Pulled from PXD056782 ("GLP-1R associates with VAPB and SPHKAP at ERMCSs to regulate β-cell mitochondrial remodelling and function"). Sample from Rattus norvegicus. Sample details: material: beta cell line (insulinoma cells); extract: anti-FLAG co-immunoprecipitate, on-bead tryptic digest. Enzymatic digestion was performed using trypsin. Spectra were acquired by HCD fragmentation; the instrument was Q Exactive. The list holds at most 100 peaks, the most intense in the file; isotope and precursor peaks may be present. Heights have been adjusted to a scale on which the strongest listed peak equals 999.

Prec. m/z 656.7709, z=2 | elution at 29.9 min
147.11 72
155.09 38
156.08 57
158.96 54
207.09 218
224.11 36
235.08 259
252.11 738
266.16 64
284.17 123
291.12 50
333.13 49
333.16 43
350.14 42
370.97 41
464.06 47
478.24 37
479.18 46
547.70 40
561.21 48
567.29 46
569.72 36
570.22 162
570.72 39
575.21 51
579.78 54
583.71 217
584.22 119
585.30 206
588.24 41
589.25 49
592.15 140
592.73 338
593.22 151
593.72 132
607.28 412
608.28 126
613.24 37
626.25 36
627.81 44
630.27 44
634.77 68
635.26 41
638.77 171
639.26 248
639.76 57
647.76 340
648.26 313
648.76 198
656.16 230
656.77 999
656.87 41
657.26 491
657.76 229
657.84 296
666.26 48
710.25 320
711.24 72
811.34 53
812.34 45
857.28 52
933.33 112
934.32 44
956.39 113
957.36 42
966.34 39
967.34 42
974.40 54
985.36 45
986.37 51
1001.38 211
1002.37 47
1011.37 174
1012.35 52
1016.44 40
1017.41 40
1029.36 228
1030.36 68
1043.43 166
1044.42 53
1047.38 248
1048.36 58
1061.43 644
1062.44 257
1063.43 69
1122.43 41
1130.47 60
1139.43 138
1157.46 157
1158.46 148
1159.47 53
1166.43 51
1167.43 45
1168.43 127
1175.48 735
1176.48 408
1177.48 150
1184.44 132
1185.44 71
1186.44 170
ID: HNSYTCEATHK plus a sodium ion in place of a proton (+21.982 Da), site not determined
Confidence: 90%
Precursor neutral mass: 1311.527 Da
Peak annotations:
mz,ion
147.11,y1
224.11,a2
235.08,b2-NH3
252.11,b2
266.16,y2-H2O
284.17,y2
479.18,y8-NH3++
575.21,b10-NH3++
583.71,b10++
584.22,b10++ isotope
588.24,y10++
607.28,y5
608.28,y5 isotope
647.76,precursor-H2O++
648.26,precursor-H2O++ isotope
648.76,precursor-H2O++ 2nd isotope
656.77,precursor++
811.34,y7
812.34,y7 isotope
857.28,b7
956.39,y8-H2O
957.36,y8-NH3
974.40,y8
1001.38,a9
1002.37,a9 isotope
1011.37,b9-H2O
1012.35,b9-NH3
1029.36,b9
1030.36,b9 isotope
1043.43,y9-H2O
1044.42,y9-H2O isotope
1061.43,y9
1062.44,y9 isotope
1157.46,y10-H2O
1158.46,y10-H2O isotope
1159.47,y10-H2O 2nd isotope
1166.43,b10
1167.43,b10 isotope
1175.48,y10
1176.48,y10 isotope
1177.48,y10 2nd isotope